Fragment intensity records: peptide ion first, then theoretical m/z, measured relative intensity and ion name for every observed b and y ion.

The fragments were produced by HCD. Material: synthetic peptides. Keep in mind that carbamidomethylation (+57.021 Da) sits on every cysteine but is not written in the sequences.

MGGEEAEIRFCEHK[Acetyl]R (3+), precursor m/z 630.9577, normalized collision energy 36
175.119 110 y1+
189.069 120 b2+
246.091 70 b3+
345.224 30 y2+
482.283 80 y3+
537.767 30 y7++
594.309 250 y8++
658.830 100 y9++
694.349 330 y10++
758.870 250 y11++
823.391 90 y12++
851.902 290 y13++
880.413 999 y14++
918.425 70 y6+
1074.526 20 y7+

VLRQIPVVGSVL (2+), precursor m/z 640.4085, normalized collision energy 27
132.102 47 y1+
213.160 16 b2+
231.170 359 y2+
318.202 31 y3+
354.232 172 b6++
369.261 31 b3+
375.224 125 y4+
403.766 265 b7++
453.300 609 b8++
474.292 219 y5+
481.811 437 b9++
497.319 47 b4+
525.327 468 b10++
574.861 62 b11++
610.404 874 b5+
670.413 375 y7+
707.456 31 b6+
806.525 999 b7+
905.593 734 b8+
962.615 234 b9+
1049.647 702 b10+
1067.657 31 y10+
1148.715 94 b11+

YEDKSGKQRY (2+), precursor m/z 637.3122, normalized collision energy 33
293.113 220 b2+
338.182 50 y2+
408.140 150 b3+
433.746 350 y7++
466.241 100 y3+
491.259 649 y8++
536.235 50 b4+
546.775 350 b9++
555.781 769 y9++
594.336 60 y4+
623.267 90 b5+
651.357 450 y5+
738.389 999 y6+
866.484 260 y7+
981.511 509 y8+
1110.554 60 y9+

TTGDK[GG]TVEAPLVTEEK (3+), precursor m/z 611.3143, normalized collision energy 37
147.113 190 y1+
203.103 350 b2+
276.155 350 y2+
375.151 40 b4+
405.198 150 y3+
408.229 440 y7++
506.246 849 y4+
509.246 30 b9++
605.314 799 y5+
617.289 120 b5+
718.398 450 y6+
815.451 999 y7+
817.405 70 b7+
886.488 220 y8+
946.448 70 b8+
1015.531 200 y9+
1017.485 40 b9+
1114.599 40 y10+

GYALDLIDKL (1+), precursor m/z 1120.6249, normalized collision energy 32
221.092 539 b2+
260.197 380 y2+
292.129 999 b3+
375.224 350 y3+
405.213 320 b4+
488.308 220 y4+
520.240 879 b5+
601.392 190 y5+
633.324 929 b6+
716.419 210 y6+

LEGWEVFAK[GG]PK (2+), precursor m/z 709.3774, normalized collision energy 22
243.134 450 b2+
244.166 619 y2+
300.155 180 b3+
486.235 230 b4+
486.303 400 y3+
557.341 400 y4+
559.803 70 y8++
588.314 619 y9++
615.277 260 b5+
652.835 240 y10++
704.409 999 y5+
714.346 340 b6+
803.477 729 y6+
861.414 140 b7+
932.520 939 y7+
1118.599 110 y8+
1174.589 450 b9+
1175.621 909 y9+
1304.663 20 y10+

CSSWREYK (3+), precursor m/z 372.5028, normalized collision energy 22
147.113 110 y1+
248.070 70 b2+
298.164 160 y4++
310.176 260 y2+
335.102 10 b3+
339.145 20 b5++
391.203 250 y5++
403.666 110 b6++
434.719 839 y6++
439.219 10 y3+
478.235 999 y7++
485.198 20 b7++
806.325 40 b6+

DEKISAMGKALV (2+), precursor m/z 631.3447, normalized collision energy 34
118.086 176 y1+
231.170 428 y2+
245.077 296 b2+
302.207 22 y3+
373.172 472 b3+
430.302 143 y4+
480.745 77 b9++
486.256 999 b4+
487.324 318 y5+
509.310 296 y10++
516.263 626 b10++
572.805 209 b11++
573.288 263 b5+
573.831 121 y11++
618.364 209 y6+
644.325 143 b6+
689.401 143 y7+
775.365 165 b7+
776.433 626 y8+
832.387 99 b8+
889.518 274 y9+
960.482 121 b9+
1017.612 44 y10+
1031.519 154 b10+
1144.603 33 b11+

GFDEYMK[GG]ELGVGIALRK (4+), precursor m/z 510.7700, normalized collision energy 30
147.113 70 y1+
205.097 280 b2+
208.653 10 y3++
244.171 70 y4++
300.713 60 y5++
303.214 50 y2+
320.124 140 b3+
329.224 340 y6++
378.758 100 y7++
407.269 460 y8++
416.298 150 y3+
433.270 110 y11+++
449.167 60 b4+
463.811 280 y9++
476.950 140 y12+++
487.335 679 y4+
528.332 380 y10++
531.304 260 y13+++
574.319 30 y14+++
600.419 140 y5+
612.230 50 b5+
612.661 220 y15+++
649.401 450 y11++
657.441 999 y6+
661.684 20 y16+++
714.921 400 y12++
743.271 30 b6+
756.509 80 y7+
796.453 450 y13++
813.531 270 y8+
926.615 80 y9+
985.408 20 b7+
1055.657 50 y10+
1114.451 30 b8+

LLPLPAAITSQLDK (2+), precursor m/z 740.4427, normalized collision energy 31
147.113 10 y1+
227.175 130 b2+
262.140 20 y2+
324.228 150 b3+
375.224 10 y3+
437.312 20 b4+
503.282 20 y4+
522.290 889 y10++
578.832 50 y11++
590.314 60 y5+
627.359 90 y12++
683.901 20 y13++
691.362 150 y6+
804.446 100 y7+
875.483 180 y8+
946.520 120 y9+
1043.573 999 y10+
1156.657 40 y11+
1253.710 220 y12+